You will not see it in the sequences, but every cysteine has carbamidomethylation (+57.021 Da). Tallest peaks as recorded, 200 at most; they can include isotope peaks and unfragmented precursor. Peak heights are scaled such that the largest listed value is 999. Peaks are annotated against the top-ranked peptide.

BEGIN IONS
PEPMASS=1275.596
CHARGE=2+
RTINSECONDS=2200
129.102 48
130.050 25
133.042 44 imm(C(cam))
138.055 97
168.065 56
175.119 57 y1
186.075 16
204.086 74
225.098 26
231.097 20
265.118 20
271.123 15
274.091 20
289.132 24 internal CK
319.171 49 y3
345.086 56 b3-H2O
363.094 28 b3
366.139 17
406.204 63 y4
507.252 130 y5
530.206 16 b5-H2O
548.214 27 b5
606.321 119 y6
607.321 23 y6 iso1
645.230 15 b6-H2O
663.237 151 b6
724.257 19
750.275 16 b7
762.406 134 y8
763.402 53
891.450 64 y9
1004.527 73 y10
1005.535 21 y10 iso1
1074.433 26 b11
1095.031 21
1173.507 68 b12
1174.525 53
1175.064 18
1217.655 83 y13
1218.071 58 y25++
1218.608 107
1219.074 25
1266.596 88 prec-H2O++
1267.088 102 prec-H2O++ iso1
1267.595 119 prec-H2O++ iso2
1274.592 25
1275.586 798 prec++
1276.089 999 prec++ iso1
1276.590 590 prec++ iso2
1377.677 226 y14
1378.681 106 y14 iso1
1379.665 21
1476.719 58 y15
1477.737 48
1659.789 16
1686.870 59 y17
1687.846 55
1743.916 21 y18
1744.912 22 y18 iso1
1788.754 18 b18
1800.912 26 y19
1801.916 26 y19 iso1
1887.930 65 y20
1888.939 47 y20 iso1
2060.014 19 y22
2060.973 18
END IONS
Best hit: DSCKGDSGGPLVCGGVLEGVVTSGSR - 99%
Chemical formula: C102H172N32O40S2
Explained intensity: 84%
Backbone bonds with an ion: 19 of 25
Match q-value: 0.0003
Source protein: Complement factor D (CFD, P00746)
Location: 202-227
Organism: Homo sapiens
Precursor neutral mass: 2549.177 Da
Residues whose order the peaks leave open: S2-C3, P10-L11, G14-V16, G19-V20, G24-S25

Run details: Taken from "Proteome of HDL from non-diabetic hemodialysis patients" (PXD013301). The sample originates from Homo sapiens. Sample details: material: HDL from plasma; clinical group: hemodialysis, non-diabetic. Digestion was done with trypsin. The instrument was Q Exactive.